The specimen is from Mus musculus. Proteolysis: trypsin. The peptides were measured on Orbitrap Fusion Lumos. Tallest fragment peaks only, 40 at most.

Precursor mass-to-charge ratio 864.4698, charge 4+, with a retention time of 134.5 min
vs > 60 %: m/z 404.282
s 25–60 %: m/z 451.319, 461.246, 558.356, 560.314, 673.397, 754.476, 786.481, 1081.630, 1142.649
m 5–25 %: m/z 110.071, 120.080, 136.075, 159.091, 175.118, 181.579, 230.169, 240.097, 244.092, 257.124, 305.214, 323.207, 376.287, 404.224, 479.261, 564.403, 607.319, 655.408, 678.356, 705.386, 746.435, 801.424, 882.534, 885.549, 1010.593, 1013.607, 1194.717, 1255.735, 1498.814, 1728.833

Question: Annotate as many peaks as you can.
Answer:
175.12 y1
404.22 y4
461.25 y5
560.31 y6
673.40 y7
786.48 y8
885.55 y9
1013.61 y10
1142.65 y11
1255.74 y12
1498.81 y14
404.28 b1
558.36 b3
655.41 b4
754.48 b5
882.53 b6
1010.59 b7
1081.63 b8
1194.72 b9
376.29 a1
244.09 internal DQ
257.12 internal QQ
479.26 internal PGPVQ
607.32 internal PGPVQQ
305.21 tag ion

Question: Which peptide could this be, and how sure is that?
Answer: (tmtpro)-VPGPVQQALQSAEM(ox)SLDQIEQVILVGGATR [99%]

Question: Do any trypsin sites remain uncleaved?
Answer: Count: 0.

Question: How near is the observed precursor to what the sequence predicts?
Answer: Calculated m/z 864.4688 implies an error of +1.1 ppm.